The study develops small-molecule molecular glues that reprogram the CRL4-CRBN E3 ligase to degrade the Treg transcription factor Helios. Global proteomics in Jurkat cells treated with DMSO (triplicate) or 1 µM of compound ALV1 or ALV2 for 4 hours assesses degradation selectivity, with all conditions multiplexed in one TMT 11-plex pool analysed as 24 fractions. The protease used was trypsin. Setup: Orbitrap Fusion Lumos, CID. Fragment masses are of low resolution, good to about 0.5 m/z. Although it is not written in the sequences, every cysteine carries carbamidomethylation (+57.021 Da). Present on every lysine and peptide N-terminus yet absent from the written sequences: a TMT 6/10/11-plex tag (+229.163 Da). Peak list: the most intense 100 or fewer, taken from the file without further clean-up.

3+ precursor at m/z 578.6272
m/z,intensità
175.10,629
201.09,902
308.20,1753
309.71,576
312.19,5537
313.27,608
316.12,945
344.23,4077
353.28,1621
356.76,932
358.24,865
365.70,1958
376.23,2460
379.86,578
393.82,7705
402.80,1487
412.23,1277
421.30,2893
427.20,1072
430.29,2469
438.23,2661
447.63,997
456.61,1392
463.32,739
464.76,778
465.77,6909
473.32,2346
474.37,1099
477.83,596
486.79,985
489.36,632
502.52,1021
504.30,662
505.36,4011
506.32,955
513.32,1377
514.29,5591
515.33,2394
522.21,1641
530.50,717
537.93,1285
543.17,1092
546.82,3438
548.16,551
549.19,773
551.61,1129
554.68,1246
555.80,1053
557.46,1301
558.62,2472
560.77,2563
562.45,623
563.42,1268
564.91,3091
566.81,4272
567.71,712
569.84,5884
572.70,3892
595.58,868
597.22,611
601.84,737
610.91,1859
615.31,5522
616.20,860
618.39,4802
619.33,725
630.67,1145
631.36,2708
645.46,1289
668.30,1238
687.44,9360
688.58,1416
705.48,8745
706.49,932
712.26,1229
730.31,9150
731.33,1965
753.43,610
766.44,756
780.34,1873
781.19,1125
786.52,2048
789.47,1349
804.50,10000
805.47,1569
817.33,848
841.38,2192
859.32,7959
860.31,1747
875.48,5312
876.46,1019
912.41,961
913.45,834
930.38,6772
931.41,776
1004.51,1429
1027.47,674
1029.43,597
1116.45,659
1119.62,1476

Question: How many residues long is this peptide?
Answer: The peptide has 13 residues.

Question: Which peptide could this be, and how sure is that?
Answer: QFLSVAEDTSDHR
How sure: 0.99

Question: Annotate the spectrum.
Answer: y1 (175.10); y5++ (308.20); b3++ (309.71); y2 (312.19); y9+++ (344.23); b1 (358.24); y6++ (365.70); y3 (427.20); y7++ (430.29); b6++ (438.23); y8++ (465.77); b2 (505.36); b2 isotope (506.32); y4 (514.29); b8++ (560.77); precursor-H2O+++ (572.70); y5-H2O (597.22); b9-H2O++ (601.84); b9++ (610.91); y5 (615.31); y5 isotope (616.20); b3 (618.39); b3 isotope (619.33); b10-H2O++ (645.46); b4-H2O (687.44); b4-H2O isotope (688.58); b4 (705.48); b4 isotope (706.49); y6-H2O or b11++ (712.26); y6 (730.31); y6 isotope (731.33); b12++ (780.34); b5-H2O (786.52); b5 (804.50); b5 isotope (805.47); y7 (859.32); y7 isotope (860.31); b6 (875.48); b6 isotope (876.46); y8 (930.38); y8 isotope (931.41); b7 (1004.51); y9 (1029.43); y10 (1116.45); b8 (1119.62)

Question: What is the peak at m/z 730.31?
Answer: Peak m/z 730.31 -> y6: the last 6 residues (DTSDHR), charge 1+.

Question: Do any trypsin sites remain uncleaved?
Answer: No missed cleavages.

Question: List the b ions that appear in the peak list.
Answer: b1, b2, b3, b4, b5, b6, b7, b8, b9 and b12.

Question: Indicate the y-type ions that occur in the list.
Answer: y1, y2, y3, y4, y5, y6, y7, y8, y9 and y10.